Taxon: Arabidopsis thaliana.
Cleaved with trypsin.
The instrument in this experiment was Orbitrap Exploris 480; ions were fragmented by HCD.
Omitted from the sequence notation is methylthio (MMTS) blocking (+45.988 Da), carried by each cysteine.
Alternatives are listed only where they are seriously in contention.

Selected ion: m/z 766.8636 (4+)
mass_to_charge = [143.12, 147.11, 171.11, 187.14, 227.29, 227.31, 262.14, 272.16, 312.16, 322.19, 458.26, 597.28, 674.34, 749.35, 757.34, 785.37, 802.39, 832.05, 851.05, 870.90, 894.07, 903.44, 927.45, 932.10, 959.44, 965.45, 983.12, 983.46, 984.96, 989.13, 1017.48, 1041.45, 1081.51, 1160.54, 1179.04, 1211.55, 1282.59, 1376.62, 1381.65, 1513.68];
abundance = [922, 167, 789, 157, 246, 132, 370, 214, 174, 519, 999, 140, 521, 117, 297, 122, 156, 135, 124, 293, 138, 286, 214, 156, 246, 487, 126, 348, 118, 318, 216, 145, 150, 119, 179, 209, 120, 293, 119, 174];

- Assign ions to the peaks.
  147.11 is y1 +K, 262.14 is y2 +D, 458.26 is y4 +PV, 674.34 is y6 +SE, 802.39 is y7 +Q, 903.44 is y8 +T, 1160.54 is y10 +EQ, 1376.62 is y12 +SE, 1513.68 is y13 +H, 757.34 is y13(2+), 870.90 is y16(2+) +GAV, 927.45 is y17(2+) +L, 984.96 is y18(2+) +D, 1179.04 is y22(2+), 832.05 is y23(3+) +H, 851.05 is y24(3+) +G, 894.07 is y25(3+) +E, 965.45 is y27(3+) +TL, 989.13 is y28(3+) +A, 171.11 is b2 +VA, 272.16 is b3 +T, 1211.55 is b12, 1381.65 is b14 +LG, 1017.48 is b20(2+), 1081.51 is b21(2+) +Q, 785.37 is y7-NH3, 597.28 is b12-H2O(2+), 143.12 is a2, 312.16 is internal PVD

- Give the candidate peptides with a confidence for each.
    VATLEGHGTETDLGAVHSEEQTQSEPVDK [near certain, 99%]

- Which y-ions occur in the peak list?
  y1, y2, y4, y6, y7, y8, y10, y12, y13, y16, y17, y18, y22, y23, y24, y25, y27 and y28.

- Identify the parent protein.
  Autophagy-related protein 18f (ATG18F, Q9FH32), residues 716 to 744 (shared; other genes: 5).

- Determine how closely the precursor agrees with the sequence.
  Calculation gives m/z 766.8640, hence an error of -0.5 ppm.

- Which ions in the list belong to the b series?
  b2, b3, b12, b14, b20 and b21.